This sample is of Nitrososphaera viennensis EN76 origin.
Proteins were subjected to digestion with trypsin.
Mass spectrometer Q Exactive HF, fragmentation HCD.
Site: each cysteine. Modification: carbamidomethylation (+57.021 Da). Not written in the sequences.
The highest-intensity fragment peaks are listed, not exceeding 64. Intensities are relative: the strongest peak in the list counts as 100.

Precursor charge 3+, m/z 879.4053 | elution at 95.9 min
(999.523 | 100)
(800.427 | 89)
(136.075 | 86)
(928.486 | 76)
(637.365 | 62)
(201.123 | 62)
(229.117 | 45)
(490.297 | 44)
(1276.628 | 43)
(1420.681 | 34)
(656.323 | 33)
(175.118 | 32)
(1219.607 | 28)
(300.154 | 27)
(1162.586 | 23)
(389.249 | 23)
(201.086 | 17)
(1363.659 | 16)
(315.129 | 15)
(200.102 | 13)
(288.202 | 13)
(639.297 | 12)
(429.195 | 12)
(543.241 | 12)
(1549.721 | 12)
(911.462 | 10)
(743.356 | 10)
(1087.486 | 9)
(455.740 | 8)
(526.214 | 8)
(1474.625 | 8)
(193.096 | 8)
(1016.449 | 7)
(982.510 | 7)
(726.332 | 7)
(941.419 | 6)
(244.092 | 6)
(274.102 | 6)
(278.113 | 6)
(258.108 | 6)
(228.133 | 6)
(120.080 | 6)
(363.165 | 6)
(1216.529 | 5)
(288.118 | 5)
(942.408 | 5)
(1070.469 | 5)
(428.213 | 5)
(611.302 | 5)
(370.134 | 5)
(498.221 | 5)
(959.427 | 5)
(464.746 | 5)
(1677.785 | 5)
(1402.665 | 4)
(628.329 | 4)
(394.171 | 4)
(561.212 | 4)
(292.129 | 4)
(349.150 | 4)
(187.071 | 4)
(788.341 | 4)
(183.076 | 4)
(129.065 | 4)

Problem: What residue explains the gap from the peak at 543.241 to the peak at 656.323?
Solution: The separation is 113.082, consistent with leucine or isoleucine (L/I) at residue mass 113.084.

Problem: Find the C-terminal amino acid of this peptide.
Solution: Arginine (R).

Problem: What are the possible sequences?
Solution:
1) DLAENLSSEGAEGSGGYAQYFTTIR (99%)

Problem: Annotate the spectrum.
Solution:
175.118: y1
288.202: y2
389.249: y3
490.297: y4
637.365: y5
800.427: y6
928.486: y7
464.746: y7^2
999.523: y8
1162.586: y9
1219.607: y10
1276.628: y11
1363.659: y12
1420.681: y13
1549.721: y14
1677.785: y16
229.117: b2
300.154: b3
429.195: b4
543.241: b5
656.323: b6
743.356: b7
959.427: b9
1016.449: b10
1087.486: b11
1216.529: b12
1474.625: b16
911.462: y7-NH3
455.740: y7-H2O^2
1402.665: y13-H2O
526.214: b5-NH3
639.297: b6-NH3
726.332: b7-NH3
941.419: b9-H2O
942.408: b9-NH3
1070.469: b11-NH3
201.123: a2
628.329: a6
129.065: internal GA
183.076: internal AE-H2O
187.071: internal EG
200.102: internal AQ
201.086: internal AE
228.133: internal NL
244.092: internal EN
258.108: internal EGA
274.102: internal SEG
278.113: internal GGY
292.129: internal QY
315.129: internal AEN
349.150: internal GGYA
363.165: internal YAQ
428.213: internal LAEN
120.080: imm(F)
136.075: imm(Y)

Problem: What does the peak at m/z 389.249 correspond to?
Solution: What appears at m/z 389.249 is y3, namely the last 3 residues (TIR), charge 1+.

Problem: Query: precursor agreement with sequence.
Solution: Compared with the calculated m/z (879.4085), the error amounts to -3.7 ppm.

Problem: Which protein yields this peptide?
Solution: Putative iron/lead transporter (NVIE_013460, A0A060HJ83), residues 222 to 246.

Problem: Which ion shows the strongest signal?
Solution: At m/z 999.523 the ion is y8, which denotes the last 8 residues (AQYFTTIR), charge 1+.